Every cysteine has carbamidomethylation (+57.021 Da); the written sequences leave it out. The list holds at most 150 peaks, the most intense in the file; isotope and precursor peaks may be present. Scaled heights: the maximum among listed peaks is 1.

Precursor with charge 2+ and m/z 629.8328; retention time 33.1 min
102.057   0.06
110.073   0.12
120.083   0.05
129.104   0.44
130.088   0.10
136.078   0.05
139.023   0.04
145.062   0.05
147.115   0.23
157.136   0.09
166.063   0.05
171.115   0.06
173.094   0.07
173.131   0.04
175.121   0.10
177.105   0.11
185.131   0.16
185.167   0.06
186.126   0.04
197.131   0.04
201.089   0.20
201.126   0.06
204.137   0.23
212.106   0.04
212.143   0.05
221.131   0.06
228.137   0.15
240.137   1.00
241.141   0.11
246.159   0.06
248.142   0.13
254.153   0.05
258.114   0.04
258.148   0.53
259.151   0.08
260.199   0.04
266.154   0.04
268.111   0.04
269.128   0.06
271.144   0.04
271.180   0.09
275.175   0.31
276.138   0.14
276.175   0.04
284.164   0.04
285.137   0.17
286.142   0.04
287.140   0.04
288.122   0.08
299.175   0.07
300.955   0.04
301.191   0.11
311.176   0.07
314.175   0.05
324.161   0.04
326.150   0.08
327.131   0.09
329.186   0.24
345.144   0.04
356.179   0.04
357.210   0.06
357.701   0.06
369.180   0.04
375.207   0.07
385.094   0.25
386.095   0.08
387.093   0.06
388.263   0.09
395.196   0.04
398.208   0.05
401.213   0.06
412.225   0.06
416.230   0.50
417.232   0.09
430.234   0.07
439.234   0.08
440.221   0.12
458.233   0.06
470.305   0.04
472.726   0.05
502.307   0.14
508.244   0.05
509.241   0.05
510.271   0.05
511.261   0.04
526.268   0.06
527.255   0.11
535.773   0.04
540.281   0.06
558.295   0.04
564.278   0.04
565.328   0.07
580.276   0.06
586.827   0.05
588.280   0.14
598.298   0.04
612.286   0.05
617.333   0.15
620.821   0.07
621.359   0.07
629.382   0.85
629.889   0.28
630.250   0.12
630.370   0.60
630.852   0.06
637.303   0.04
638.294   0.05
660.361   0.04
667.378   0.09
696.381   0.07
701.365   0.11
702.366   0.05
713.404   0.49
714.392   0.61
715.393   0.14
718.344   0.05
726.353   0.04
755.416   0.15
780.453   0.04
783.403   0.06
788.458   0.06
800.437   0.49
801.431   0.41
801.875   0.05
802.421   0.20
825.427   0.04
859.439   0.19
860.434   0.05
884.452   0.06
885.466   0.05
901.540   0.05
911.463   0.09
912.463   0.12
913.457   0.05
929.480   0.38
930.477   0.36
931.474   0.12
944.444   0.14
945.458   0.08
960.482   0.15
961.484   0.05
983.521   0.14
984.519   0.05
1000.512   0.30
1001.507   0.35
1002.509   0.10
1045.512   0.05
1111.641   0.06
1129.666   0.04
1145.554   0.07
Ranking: {"IGGATGTIGDPSGR": "99%"}
Molecular formula: C51H87N17O20 | Precursor error: +15.7 ppm | Explained intensity: 13% | Termini: one end was not made by the enzyme
Ions assigned:
b2	171.115
y1	175.121
b3	228.137
a4	271.180
b4	299.175
y4	416.230
y4 iso1	417.232
b6-18	439.234
y12-18^2	535.773
b7-18	540.281
b7	558.295
y13-18^2	564.278
y6	588.280
precursor-18^2	620.821
y7	701.365
y7 iso1	702.366
y8	802.421
b10-18	825.427
y9	859.439
y10	960.482
y10 iso1	961.484
y13	1145.554

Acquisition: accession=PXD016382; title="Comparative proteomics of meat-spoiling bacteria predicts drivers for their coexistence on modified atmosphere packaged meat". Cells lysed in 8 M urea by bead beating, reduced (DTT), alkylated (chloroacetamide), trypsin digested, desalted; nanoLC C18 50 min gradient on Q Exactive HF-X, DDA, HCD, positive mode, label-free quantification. Enzymatic digestion was performed using trypsin. MS/MS on Q Exactive HF-X, fragmentation by HCD.